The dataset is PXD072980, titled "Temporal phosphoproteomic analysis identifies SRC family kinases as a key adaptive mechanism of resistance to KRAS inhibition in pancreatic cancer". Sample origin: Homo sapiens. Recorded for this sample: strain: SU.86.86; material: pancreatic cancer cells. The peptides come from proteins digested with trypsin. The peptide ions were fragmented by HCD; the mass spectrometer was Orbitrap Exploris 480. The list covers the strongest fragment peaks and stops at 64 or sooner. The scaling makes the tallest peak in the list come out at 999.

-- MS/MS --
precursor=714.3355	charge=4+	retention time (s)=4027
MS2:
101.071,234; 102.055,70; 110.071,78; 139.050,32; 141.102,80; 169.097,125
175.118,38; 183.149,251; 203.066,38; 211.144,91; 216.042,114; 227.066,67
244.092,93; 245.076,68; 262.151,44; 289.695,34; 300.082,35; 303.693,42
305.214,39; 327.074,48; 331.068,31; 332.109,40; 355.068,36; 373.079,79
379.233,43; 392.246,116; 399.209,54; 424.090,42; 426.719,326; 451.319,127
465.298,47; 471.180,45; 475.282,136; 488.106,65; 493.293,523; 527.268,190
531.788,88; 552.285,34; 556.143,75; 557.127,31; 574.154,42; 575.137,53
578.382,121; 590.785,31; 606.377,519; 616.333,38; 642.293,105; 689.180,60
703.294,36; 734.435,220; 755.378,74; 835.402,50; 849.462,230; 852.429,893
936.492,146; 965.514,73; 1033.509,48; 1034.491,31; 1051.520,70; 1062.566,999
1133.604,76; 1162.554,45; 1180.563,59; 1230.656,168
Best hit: (+304.21)-STLQDSDEY(+79.97)SNPAPLPLDQHSR [90%]; or (+304.21)-STLQDSDEYS(+79.97)NPAPLPLDQHSR [5%]
The peaks do not settle the modification site.
Molecular formula: C112[13C]7H186N31[15N]2O46P
Monoisotopic mass: 2853.3143 Da
Intensity explained: 91%
Bonds covered: 19 of 21
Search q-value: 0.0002
Species: Homo sapiens
Observed mass: 2853.313 Da
Order not shown by the fragments: Y9-N11
Labelled peaks for the first candidate: 175.118 (y1), 262.151 (y2), 399.209 (y3), 527.268 (y4), 642.293 (y5), 755.378 (y6), 852.429 (y7), 426.719 (y7²⁺), 965.514 (y8), 1062.566 (y9), 531.788 (y9²⁺), 1133.604 (y10), 1230.656 (y11), 392.246 (b1), 493.293 (b2), 606.377 (b3), 734.435 (b4), 849.462 (b5), 936.492 (b6), 1051.520 (b7), 1180.563 (b8), 835.402 (y7-NH3), 475.282 (b2-H2O), 1033.509 (b7-H2O), 1034.491 (b7-NH3), 1162.554 (b8-H2O), 465.298 (a2), 578.382 (a3), 141.102 (PA-CO internal), 169.097 (PA internal), 183.149 (PL-CO internal), 203.066 (DS internal), 211.144 (PL internal), 227.066 (DE-H2O internal), 244.092 (QD internal), 245.076 (DE internal), 331.068 (Y(+79.97)S internal), 332.109 (SDE internal), 355.068 (EY(+79.97)-H2O internal), 373.079 (EY(+79.97) internal), 379.233 (PAPL internal), 488.106 (DEY(+79.97) internal), 574.154 (EY(+79.97)SN internal), 575.137 (SDEY(+79.97) internal), 101.071 (imm. Q), 102.055 (imm. E), 110.071 (imm. H), 216.042 (imm. Y(ph)), 305.214 (tag ion)